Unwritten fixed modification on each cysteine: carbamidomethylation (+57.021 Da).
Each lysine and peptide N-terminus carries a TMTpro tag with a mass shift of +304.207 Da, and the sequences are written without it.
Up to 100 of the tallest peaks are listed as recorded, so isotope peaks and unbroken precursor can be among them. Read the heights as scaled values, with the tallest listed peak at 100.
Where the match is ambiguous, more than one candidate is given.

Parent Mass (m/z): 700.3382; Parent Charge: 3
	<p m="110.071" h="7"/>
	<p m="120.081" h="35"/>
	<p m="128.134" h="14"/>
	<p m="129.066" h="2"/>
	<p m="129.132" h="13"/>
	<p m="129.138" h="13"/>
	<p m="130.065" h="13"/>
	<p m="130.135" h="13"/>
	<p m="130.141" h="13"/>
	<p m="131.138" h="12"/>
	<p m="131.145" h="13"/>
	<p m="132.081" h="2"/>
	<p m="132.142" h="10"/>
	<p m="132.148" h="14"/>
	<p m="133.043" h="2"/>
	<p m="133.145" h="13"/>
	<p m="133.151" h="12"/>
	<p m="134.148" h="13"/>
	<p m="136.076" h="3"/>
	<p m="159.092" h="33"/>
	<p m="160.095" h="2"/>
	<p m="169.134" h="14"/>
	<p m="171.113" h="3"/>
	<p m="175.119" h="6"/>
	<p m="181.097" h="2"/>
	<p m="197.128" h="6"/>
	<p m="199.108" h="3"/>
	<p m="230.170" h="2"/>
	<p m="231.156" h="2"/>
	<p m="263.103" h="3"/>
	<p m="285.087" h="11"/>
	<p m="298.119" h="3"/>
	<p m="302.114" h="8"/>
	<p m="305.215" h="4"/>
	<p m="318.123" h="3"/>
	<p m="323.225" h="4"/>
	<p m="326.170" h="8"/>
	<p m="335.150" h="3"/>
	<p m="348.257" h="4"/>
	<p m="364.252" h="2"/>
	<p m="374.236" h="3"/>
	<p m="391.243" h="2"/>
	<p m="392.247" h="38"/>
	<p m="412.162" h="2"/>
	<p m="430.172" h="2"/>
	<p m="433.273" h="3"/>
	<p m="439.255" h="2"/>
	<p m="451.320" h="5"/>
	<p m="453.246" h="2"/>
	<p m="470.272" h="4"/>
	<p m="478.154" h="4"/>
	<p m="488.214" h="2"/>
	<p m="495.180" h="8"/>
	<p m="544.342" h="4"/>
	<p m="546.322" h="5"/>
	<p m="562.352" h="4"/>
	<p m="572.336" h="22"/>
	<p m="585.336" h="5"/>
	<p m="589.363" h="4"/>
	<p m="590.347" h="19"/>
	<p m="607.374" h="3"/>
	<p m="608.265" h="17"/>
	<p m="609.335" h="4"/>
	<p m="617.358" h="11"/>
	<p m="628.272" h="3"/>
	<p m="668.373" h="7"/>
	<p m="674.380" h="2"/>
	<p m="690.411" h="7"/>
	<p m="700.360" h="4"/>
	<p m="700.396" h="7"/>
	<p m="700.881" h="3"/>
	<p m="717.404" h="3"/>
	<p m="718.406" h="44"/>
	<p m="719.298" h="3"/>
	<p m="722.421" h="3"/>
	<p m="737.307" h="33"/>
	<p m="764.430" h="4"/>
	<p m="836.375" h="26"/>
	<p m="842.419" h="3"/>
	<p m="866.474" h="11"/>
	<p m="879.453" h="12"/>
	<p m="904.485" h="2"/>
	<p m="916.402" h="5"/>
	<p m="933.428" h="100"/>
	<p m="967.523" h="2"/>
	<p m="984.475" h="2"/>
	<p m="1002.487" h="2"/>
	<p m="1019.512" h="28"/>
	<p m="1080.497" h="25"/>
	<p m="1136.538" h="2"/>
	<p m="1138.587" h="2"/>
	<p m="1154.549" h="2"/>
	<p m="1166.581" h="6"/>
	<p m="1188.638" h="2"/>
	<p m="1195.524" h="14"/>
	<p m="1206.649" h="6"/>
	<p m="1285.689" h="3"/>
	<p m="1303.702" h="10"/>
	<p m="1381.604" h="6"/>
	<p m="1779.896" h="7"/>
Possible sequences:
1) SPTQWDFPVELCCR [confident, 99%]
Modified residues: only the fixed ones | Formula: C86[13C]7H140N22[15N]2O27S2 | Calculated mass: 2097.9937 Da | Intensity explained: 78% | Backbone bonds with an ion: 12 of 13 | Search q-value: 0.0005 | Taxon: Rattus norvegicus | Residues whose order the peaks leave open: P2-T3
Fragment assignments: 120.081 [immonium F], 128.134 [tag reporter], 129.132 [tag reporter], 129.138 [tag reporter], 130.135 [tag reporter], 130.141 [tag reporter], 131.138 [tag reporter], 131.145 [tag reporter], 132.142 [tag reporter], 132.148 [tag reporter], 133.043 [immonium C(cam)], 133.145 [tag reporter], 133.151 [tag reporter], 134.148 [tag reporter], 159.092 [immonium W], 160.095 [immonium W M+1], 169.134 [PV-CO internal], 171.113 [PT-CO internal], 175.119 [y1+], 181.097 [PT-H2O internal], 197.128 [PV internal], 199.108 [PT internal], 263.103 [DF internal], 302.114 [WD internal], 305.215 [tag ion], 318.123 [y2-NH3+], 326.170 [PVE internal], 335.150 [y2+], 364.252 [a1+], 392.247 [b1+], 430.172 [QWD internal], 439.255 [PVEL internal], 478.154 [y3-NH3+], 495.180 [y3+], 562.352 [a3+], 572.336 [b3-H2O+], 590.347 [b3+], 608.265 [y4+], 628.272 [PTQWD internal], 690.411 [a4+], 718.406 [b4+], 719.298 [y5-H2O+], 737.307 [y5+], 836.375 [y6+], 904.485 [b5+], 916.402 [y7-NH3+], 933.428 [y7+], 1002.487 [b6-NH3+], 1019.512 [b6+], 1080.497 [y8+], 1138.587 [a7+], 1166.581 [b7+], 1195.524 [y9+], 1381.604 [y10+]

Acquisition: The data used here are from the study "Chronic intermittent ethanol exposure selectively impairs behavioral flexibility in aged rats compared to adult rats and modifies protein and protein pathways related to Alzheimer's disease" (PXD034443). The material is from Rattus norvegicus. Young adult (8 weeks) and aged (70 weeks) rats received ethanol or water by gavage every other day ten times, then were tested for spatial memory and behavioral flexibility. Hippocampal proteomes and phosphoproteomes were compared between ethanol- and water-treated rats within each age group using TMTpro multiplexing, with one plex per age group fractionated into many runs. Sample details: material: hippocampus; time: aged (70 weeks old at start); tmt mix: ethanol gavage and water gavage rats; fraction: 1. The enzyme used for digestion was trypsin. Tandem mass spectra were obtained on Q Exactive HF.